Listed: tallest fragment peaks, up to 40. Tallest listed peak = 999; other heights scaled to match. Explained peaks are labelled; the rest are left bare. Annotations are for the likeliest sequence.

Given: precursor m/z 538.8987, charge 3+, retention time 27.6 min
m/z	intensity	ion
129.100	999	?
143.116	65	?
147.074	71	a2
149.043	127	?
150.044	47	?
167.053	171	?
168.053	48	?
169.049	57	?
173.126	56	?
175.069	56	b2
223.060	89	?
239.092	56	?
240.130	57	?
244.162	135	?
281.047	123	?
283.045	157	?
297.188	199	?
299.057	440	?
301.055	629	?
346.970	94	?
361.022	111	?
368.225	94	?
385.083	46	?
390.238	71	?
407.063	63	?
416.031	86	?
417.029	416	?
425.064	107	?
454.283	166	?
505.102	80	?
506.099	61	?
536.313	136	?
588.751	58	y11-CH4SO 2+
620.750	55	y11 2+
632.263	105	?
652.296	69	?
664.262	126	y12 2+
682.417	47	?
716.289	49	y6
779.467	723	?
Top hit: SSLSGQDSHGM[Oxidation]YSSR
Confidence in the match: probable
Modifications: oxidation on M11
Elemental formula: C63H99N21O27S
Calculated mass: 1613.6740 Da
Precursor error: +0.2 ppm
Cleavages seen: 4 of 14
Precursor neutral mass: 1613.674 Da

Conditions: The study identifies Nicotiana benthamiana proteins that bind RNA fragments or signal sequences involved in selective small-RNA accumulation. RNA baits were used to trap interacting proteins, which were then identified by LC-MS/MS. Conditions of this sample: organism: Nicotiana benthamiana. The protein sample was treated with trypsin for digestion. Measured on Orbitrap Exploris 480 (HCD).